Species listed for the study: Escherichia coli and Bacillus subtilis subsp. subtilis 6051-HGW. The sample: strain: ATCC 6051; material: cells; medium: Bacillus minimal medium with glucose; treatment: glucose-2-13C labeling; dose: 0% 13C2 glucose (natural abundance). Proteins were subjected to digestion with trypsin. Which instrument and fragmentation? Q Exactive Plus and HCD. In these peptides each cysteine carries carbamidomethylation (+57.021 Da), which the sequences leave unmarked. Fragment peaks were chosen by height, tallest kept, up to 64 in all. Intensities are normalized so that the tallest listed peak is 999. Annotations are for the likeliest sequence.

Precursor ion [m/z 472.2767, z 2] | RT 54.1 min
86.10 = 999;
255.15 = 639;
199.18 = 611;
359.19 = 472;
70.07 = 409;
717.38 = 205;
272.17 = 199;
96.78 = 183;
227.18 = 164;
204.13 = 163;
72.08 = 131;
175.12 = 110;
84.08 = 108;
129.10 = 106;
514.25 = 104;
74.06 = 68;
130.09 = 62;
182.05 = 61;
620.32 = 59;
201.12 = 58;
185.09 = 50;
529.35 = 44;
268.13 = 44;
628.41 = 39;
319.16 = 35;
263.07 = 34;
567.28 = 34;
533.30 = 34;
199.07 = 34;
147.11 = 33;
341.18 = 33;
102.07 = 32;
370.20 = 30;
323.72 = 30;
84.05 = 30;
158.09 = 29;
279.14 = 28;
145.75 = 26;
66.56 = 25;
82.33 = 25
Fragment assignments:
ion	m/z
imm. P	70.07
imm. T	74.06
imm. K-NH3	84.08
imm. L/I	86.10
y1-H2O	129.10
y1-NH3	130.09
y1	147.11
internal PS	185.09
a2	199.18
y2	204.13
b2	227.18
y3	319.16
y7++	359.19
internal PSTID	514.25
y5	533.30
y6	620.32
y7	717.38
Possible peptides:
* ILPSTIDGK (prob. 99%)
Precursor error: +0.3 ppm | Cleavages seen: 6 of 8 | Residues the ladder does not order: T5-I6